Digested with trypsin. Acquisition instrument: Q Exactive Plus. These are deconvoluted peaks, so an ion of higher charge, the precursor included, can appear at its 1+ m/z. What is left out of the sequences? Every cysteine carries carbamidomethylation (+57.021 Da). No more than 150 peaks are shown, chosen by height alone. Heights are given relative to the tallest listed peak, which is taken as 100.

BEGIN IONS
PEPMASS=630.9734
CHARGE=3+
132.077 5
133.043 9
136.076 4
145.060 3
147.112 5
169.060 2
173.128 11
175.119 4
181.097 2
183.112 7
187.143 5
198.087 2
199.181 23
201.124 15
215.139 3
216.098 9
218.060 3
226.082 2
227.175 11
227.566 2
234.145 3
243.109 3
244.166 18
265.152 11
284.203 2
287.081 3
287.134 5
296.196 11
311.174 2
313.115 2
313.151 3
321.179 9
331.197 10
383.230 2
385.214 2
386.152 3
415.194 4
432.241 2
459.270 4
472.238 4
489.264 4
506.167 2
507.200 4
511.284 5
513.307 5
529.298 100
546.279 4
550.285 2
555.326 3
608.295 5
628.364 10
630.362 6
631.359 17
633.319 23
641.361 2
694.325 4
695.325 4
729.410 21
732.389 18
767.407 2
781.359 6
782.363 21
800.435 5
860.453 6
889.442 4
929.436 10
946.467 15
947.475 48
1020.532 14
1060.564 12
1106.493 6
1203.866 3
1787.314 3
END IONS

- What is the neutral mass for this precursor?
  1889.898 Da, found by subtracting 1.00728 from the m/z and multiplying the difference by 3.

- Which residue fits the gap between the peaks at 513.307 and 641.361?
  The spacing comes out at 128.054. That corresponds to glutamine (Q), residue mass 128.059.

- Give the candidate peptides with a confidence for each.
  IITNAQGSCGCTVPTSPK, firm, 99%

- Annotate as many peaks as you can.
  y1 147.112
y2 244.166
y3 331.197
y4 432.241
y5 529.298
y5++ 265.152
y6 628.364
y7 729.410
y8 889.442
y9 946.467
y10 1106.493
b2 227.175
b5 513.307
b6 641.361
y5-H2O 511.284
y9-NH3 929.436
b8-H2O 767.407
a2 199.181
internal GS 145.060
internal TV-CO 173.128
internal TV-H2O 183.112
internal IT-CO 187.143
internal TN-H2O 198.087
internal TV 201.124
internal IT 215.139
internal TN 216.098
internal CG 218.060
internal TNA 287.134
internal TNAQ 415.194
Imm-C(cam) 133.043

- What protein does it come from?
  DUF1573 domain-containing protein (SAMN05444388_101189, A0A1M5FZN7), residues 66 to 83.

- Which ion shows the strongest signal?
  What appears at m/z 529.298 is y5, namely the last 5 residues (PTSPK), charge 1+.